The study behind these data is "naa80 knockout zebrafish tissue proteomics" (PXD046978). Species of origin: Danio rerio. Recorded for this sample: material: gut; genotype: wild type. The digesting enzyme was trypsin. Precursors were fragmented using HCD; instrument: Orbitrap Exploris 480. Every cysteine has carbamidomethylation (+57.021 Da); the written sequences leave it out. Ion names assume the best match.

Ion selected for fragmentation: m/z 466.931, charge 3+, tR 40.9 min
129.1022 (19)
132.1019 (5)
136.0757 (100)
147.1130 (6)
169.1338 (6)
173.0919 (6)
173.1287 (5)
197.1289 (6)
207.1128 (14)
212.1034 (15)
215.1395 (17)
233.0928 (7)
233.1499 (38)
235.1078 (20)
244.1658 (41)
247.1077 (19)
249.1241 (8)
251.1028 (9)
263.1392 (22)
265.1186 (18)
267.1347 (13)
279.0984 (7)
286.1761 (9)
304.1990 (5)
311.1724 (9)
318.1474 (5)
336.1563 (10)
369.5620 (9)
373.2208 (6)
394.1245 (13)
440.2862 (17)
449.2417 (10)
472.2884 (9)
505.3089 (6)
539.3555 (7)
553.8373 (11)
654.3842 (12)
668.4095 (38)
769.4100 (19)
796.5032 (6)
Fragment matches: 373.2208 = y3 +TPR, 472.2884 = y4 +V, 668.4095 = y6 +PV, 796.5032 = y7 +K, 505.3089 = y9^2+ +NV, 553.8373 = y10^2+ +P, 369.5620 = y10^3+, 265.1186 = a2, 311.1724 = int. PNV, 136.0757 = immonium Y
Peptide call: EYPNVKPVVTPR
Probability: 99%
Theoretical neutral mass: 1397.7667 Da; Share of listed intensity explained: 35%; Cleavages seen: 6 of 11; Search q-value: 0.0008; From protein: Guanine deaminase (gda, Q502E8); Position in protein: 203-214; Measured neutral mass: 1397.771 Da